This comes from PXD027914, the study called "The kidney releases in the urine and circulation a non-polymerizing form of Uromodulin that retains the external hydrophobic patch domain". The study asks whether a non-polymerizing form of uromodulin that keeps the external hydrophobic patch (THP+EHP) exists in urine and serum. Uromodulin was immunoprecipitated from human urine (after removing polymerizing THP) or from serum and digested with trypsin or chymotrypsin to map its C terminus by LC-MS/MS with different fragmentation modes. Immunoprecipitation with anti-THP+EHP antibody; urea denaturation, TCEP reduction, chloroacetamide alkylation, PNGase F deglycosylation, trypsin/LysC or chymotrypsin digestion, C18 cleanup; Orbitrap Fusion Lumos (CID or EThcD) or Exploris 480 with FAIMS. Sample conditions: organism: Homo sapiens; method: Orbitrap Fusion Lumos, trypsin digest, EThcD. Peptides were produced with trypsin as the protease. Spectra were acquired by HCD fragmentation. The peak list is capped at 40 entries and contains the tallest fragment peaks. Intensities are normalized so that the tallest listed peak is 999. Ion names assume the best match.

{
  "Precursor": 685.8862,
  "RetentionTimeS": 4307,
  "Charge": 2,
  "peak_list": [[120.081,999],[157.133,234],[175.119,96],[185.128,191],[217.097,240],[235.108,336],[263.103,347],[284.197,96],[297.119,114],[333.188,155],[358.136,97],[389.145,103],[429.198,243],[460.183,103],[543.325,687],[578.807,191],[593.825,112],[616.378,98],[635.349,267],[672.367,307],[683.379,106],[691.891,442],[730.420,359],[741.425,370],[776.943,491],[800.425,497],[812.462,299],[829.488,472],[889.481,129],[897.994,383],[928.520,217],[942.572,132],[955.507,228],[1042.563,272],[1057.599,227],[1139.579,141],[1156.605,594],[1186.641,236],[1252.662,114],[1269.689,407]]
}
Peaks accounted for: 616.38 = y_5, 730.42 = y_6 +N, 829.49 = y_7 +V, 942.57 = y_8 +I, 1057.60 = y_9 +D, 1186.64 = y_10 +E, 593.83 = y_10(2+), 185.13 = b_2 +AL, 429.20 = b_4 +ED, 812.46 = y_7-NH3, 157.13 = a_2
Proposed peptides: {"ALEDIVNAEIRK": 0.99}
Theoretical neutral mass: 1369.7565 Da; Mass error: +1.0 ppm; Cleavages seen: 6 of 11; Measured neutral mass: 1369.758 Da
Likely interfering peptide: FDGNAAVLLNNKQEPIGTR [z=3] - 175.12 = y_1, 263.10 = b_2, 333.19 = y_3, 543.33 = y_5, 672.37 = y_6, 800.43 = y_7, 928.52 = y_8, 1042.56 = y_9, 1156.61 = y_10, 1269.69 = y_11